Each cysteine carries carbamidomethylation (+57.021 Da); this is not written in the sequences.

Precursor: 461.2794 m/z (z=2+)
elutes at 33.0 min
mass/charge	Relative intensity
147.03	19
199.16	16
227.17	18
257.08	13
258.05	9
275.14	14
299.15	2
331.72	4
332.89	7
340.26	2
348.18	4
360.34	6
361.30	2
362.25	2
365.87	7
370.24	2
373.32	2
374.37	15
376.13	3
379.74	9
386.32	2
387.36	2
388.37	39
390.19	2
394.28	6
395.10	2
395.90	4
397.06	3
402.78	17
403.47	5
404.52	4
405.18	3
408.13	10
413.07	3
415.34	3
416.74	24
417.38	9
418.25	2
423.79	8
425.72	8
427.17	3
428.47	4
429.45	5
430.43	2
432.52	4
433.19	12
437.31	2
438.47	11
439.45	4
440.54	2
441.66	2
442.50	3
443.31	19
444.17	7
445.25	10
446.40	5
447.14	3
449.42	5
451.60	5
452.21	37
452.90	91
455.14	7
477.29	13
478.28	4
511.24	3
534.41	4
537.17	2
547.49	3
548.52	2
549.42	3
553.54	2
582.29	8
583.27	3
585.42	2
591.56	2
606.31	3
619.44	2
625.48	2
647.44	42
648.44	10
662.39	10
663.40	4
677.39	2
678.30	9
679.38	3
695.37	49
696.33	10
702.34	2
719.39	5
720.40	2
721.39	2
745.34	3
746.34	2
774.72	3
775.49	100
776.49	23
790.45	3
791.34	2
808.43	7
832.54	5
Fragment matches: [(147.03, "y2 +GA"), (275.14, "y3 +Q"), (388.37, "y4 +L"), (445.25, "y5 +G"), (582.29, "y6 +H"), (695.37, "y7 +I"), (808.43, "y8 +L"), (227.17, "b2 +IL"), (340.26, "b3 +I"), (477.29, "b4 +H"), (534.41, "b5 +G"), (647.44, "b6 +L"), (775.49, "b7 +Q"), (832.54, "b8 +G"), (416.74, "b8²⁺"), (257.08, "y3-H2O"), (199.16, "a2"), (452.21, "precursor-H2O²⁺"), (478.28, "b4 13C"), (583.27, "y6 13C"), (648.44, "b6 13C"), (696.33, "y7 13C"), (776.49, "b7 13C")]
Proposed sequence: ILIHGLQGA (99%)
PTMs: none
Precursor mass error: -0.1 ppm
Backbone bonds with an ion: 8 of 8
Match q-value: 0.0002
Specificity: one end was not made by the enzyme

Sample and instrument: Sample details: run type: standard; material: synthetic tryptic peptide pool. Data were collected with CID fragmentation on Orbitrap Fusion ETD. Fragment masses are of low resolution, good to about 0.5 m/z. Material: synthetic peptides.